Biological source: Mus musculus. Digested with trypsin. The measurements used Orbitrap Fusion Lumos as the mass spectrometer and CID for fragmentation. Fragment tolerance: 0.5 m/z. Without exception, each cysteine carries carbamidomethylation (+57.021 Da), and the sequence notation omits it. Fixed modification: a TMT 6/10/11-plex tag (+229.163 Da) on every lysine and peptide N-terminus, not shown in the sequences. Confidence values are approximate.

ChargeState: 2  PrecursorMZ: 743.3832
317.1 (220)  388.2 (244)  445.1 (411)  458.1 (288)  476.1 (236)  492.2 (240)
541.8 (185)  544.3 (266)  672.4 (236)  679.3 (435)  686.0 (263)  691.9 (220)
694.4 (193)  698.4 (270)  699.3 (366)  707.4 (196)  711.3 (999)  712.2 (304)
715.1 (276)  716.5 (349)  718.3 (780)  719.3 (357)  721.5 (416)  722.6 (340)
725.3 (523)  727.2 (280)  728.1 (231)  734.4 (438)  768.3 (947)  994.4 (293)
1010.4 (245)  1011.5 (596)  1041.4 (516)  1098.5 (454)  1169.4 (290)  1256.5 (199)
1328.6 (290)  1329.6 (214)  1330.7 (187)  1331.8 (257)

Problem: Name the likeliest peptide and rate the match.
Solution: SAGPPEPEVSMR
Assignment confidence: secure, 99%
Other candidates: none in contention

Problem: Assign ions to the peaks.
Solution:
ion	m/z
y4	492.2
y6	718.3
y9	1041.4
y10	1098.5
y11	1169.4
b1	317.1
b2	388.2
b3	445.1
b6	768.3
b8	994.4
p-18^2	734.4
y6 13C	719.3

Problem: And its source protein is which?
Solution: Protein kinase C theta type (Prkcq, Q02111), residues 356 to 367.

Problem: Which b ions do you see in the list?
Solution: b1, b2, b3, b6 and b8.